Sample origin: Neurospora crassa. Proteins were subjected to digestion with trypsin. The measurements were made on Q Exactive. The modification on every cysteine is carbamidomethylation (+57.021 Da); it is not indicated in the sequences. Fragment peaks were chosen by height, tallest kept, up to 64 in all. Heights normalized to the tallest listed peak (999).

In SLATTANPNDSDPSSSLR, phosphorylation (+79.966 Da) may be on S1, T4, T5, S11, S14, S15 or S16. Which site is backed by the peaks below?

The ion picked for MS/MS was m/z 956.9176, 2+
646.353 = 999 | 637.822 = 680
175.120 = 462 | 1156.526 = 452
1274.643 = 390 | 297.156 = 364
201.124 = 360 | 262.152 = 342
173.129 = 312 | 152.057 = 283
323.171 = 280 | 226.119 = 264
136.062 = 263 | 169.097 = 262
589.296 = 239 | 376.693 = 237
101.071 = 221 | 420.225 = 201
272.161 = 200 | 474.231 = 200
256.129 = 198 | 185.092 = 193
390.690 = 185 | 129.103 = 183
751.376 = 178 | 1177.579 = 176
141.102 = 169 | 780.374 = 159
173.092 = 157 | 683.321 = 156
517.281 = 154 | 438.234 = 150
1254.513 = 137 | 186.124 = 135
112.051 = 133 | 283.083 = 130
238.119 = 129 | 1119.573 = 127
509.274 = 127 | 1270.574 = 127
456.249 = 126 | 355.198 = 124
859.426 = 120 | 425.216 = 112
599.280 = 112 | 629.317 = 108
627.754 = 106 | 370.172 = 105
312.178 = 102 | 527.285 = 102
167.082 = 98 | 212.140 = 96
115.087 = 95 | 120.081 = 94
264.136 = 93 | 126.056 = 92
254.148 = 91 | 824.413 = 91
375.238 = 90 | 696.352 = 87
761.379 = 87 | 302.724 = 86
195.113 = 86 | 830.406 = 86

y6 at 646.353 and y7 at 761.379 will fit S11 but will not fit S14. Ion(s) y6 at 646.353 and y7 at 761.379: match for S11, no match for S15. Placement on S11 fits y3 at 375.238, y6 at 646.353 and y7 at 761.379; placement on S16 does not. With the modification at S11, the peptide reads SLATTANPNDS(+79.97)DPSSSLR.

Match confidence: 99%
Peak identities: a2 173.129, y1 175.120, b2 201.124, b3-H2O 254.148, b3 272.161, b4-H2O 355.198, y3 375.238, b5-H2O 456.249, b6-H2O 527.285, y11^2 627.754, y6 646.353, y7 761.379, y8-H3PO4 830.406, y11-H3PO4 1156.526, y11 1254.513, y12-H3PO4 1270.574